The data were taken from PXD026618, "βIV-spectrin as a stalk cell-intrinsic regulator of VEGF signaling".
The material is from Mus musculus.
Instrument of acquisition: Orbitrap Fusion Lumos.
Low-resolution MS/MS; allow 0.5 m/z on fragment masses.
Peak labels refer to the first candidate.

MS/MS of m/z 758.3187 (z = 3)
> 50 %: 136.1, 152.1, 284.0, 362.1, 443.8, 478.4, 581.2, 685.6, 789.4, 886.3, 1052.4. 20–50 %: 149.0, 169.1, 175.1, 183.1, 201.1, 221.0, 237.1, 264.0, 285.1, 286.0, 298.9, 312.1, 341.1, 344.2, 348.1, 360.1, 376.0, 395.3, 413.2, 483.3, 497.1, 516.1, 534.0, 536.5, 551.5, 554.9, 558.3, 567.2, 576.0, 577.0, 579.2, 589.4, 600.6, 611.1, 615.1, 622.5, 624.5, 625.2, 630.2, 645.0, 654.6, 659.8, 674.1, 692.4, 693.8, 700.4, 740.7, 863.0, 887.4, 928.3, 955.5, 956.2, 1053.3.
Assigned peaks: 175.1 -> y1, 577.0 -> y5, 692.4 -> y6, 789.4 -> y7, 886.3 -> y8, 624.5 -> y11++, 659.8 -> y12++, 201.1 -> b2, 497.1 -> b4, 312.1 -> b3-H2O, 567.2 -> y10-NH3++ or y10-H2O++, 576.0 -> y10++ or b5-H2O, 611.1 -> b11++ or y12-H3PO4++, 887.4 -> y8 isotope
Leading candidate: LSES(+79.97)PVFDAPPS(+79.97)PPDSLSDR
Confidence in the match: 90%
Next best: LS(+79.97)ESPVFDAPPS(+79.97)PPDSLSDR, probability 10%
Modified residues: phosphorylation on S4 and phosphorylation on S12; Theoretical neutral mass: 2271.9338 Da; Error: +0.2 ppm; Protein: mRNA decay activator protein ZFP36L2 (Zfp36l2, P23949); Residues: 427-446; Species: Mus musculus; Precursor neutral mass: 2271.934 Da; Residues whose order the peaks leave open: L1-S2, E3-S4, P5-D8, P10-S12, S16-D19